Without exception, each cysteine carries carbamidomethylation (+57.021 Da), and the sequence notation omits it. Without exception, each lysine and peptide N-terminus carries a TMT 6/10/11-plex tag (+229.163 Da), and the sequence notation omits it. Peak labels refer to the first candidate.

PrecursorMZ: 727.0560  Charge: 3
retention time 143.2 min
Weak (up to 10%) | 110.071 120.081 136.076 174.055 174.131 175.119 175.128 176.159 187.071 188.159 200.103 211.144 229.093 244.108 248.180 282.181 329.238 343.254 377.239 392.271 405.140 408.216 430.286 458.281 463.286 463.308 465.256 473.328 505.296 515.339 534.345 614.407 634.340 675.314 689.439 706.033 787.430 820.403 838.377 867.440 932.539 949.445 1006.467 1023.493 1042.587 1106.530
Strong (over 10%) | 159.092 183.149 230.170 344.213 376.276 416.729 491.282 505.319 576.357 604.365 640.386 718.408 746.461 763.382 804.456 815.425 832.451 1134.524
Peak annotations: 230.17 = cleaved tag, 376.28 = y1+, 159.09 = imm. W, 1134.52 = b8+, 746.46 = y5+, 576.36 = y3+, 763.38 = b4+, 505.32 = y2+, 949.45 = b6+, 820.40 = b5+, 634.34 = b3+, 1006.47 = b7+, 932.54 = y6+, 120.08 = imm. F, 1106.53 = a8+, 377.24 = b1+, 689.44 = y4+, 505.30 = b2+
Top candidate: FQEEGEGQIWGLAEK (confidence 99%)
Mass error: +4.5 ppm; Share of listed intensity explained: 31%; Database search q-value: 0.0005; Neutral mass: 2178.146 Da

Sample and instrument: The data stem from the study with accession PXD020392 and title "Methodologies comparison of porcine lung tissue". In terms of species, the sample is from Sus scrofa domesticus. Sample details: material: lung tissue; tmt mix: control and hydrogen sulfide inhalation lung samples; fraction: fraction 4. The sample was digested using trypsin. Spectra were recorded on Orbitrap Fusion Lumos using HCD fragmentation.